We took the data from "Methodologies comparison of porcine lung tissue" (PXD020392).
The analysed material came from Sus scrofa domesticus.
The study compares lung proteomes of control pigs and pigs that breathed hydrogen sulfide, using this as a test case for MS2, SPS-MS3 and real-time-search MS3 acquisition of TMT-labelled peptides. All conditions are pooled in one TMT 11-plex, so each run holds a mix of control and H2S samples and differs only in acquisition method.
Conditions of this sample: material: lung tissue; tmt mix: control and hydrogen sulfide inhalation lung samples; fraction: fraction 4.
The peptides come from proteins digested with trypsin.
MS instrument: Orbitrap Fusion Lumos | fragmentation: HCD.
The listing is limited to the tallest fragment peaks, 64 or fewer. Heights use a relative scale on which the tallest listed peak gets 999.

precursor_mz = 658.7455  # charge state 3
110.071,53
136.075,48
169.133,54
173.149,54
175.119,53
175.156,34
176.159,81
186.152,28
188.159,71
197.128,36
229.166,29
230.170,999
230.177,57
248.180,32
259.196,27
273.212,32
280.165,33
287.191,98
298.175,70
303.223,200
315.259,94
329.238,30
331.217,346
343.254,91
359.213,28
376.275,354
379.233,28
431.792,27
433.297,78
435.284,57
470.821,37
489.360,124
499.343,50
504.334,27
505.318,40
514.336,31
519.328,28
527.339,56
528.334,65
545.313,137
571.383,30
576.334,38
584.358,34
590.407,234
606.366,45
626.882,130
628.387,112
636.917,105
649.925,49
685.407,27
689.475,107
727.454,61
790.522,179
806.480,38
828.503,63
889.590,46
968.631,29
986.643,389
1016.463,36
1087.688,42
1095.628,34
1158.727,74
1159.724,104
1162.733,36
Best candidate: [TMT6plex]-GK[TMT6plex]PQVSISITEK[TMT6plex]
Assignment confidence: 99%
Other contenders: n/a
Formula: C80[13C]12H159N18[15N]3O25
Calculated mass: 1973.2130 Da
Error: +0.9 ppm
Share of listed intensity explained: 32%
Backbone bonds with an ion: 9 of 11
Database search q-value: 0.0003
Species: Sus scrofa
Observed mass: 1973.215 Da
Residues whose order the peaks leave open: K2-Q4
Annotated peaks:
110.071,53 (?)
136.075,48 (?)
169.133,54 (?)
173.149,54 (?)
175.119,53 (?)
175.156,34 (?)
176.159,81 (?)
186.152,28 (?)
188.159,71 (?)
197.128,36 (?)
229.166,29 (?)
230.170,999 (whole tag)
230.177,57 (?)
248.180,32 (?)
259.196,27 (a1)
273.212,32 (?)
280.165,33 (?)
287.191,98 (b1)
298.175,70 (?)
303.223,200 (?)
315.259,94 (?)
329.238,30 (?)
331.217,346 (?)
343.254,91 (?)
359.213,28 (?)
376.275,354 (y1)
379.233,28 (?)
431.792,27 (?)
433.297,78 (?)
435.284,57 (b4++)
470.821,37 (?)
489.360,124 (?)
499.343,50 (?)
504.334,27 (?)
505.318,40 (y2)
514.336,31 (?)
519.328,28 (b6-H2O++)
527.339,56 (?)
528.334,65 (b6++)
545.313,137 (?)
571.383,30 (?)
576.334,38 (?)
584.358,34 (?)
590.407,234 (?)
606.366,45 (y3)
626.882,130 (?)
628.387,112 (b8++)
636.917,105 (?)
649.925,49 (?)
685.407,27 (?)
689.475,107 (?)
727.454,61 (?)
790.522,179 (?)
806.480,38 (y5)
828.503,63 (?)
889.590,46 (?)
968.631,29 (b5)
986.643,389 (?)
1016.463,36 (?)
1087.688,42 (?)
1095.628,34 (?)
1158.727,74 (?)
1159.724,104 (?)
1162.733,36 (?)
Probable co-eluting peptide: [TMT6plex]-TPVTVTLK[TMT6plex], charge 2, m/z 658.93; its peaks: 489.360 y2 | 527.339 b3 | 590.407 y3 | 689.475 y4 | 727.454 b5 | 790.522 y5 | 828.503 b6 | 889.590 y6 | 986.643 y7